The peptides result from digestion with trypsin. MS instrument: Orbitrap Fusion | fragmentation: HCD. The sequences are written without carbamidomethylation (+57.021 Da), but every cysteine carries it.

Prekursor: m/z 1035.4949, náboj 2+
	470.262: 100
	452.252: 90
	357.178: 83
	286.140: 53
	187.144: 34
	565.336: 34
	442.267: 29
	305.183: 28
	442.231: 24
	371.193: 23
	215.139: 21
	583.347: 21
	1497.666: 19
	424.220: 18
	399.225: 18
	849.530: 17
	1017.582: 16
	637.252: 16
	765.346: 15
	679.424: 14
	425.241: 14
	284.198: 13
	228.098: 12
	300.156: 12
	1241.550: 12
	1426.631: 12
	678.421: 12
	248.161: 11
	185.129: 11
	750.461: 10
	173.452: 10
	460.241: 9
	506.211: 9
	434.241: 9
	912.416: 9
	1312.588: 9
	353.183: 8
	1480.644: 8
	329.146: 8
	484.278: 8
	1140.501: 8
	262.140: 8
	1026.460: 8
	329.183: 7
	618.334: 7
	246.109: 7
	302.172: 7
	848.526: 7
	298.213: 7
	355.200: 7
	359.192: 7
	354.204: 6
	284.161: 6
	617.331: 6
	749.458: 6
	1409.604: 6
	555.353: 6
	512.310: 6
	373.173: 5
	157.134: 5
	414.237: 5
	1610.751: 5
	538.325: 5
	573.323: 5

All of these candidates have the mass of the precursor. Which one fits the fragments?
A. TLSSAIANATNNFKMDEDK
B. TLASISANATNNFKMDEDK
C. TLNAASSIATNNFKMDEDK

A
In terms of matched b and y ions, the counts are 16 for A, 13 for B and 11 for C.

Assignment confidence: 99%
Ion assignments:
a2	187.144
b2	215.139
SSA-H2O internal	228.098
SSA internal	246.109
y2	262.140
b3-H2O	284.161
b3	302.172
LSSA internal	359.192
b4-H2O	371.193
y3-H2O	373.173
b5-H2O	442.231
b5	460.241
y4	506.211
b6	573.323
y5	637.252
y6	765.346
y7	912.416
y8	1026.460
y9	1140.501
y10	1241.550
y11	1312.588
y12-NH3	1409.604
y12	1426.631
y13-NH3	1480.644
y13	1497.666
y14	1610.751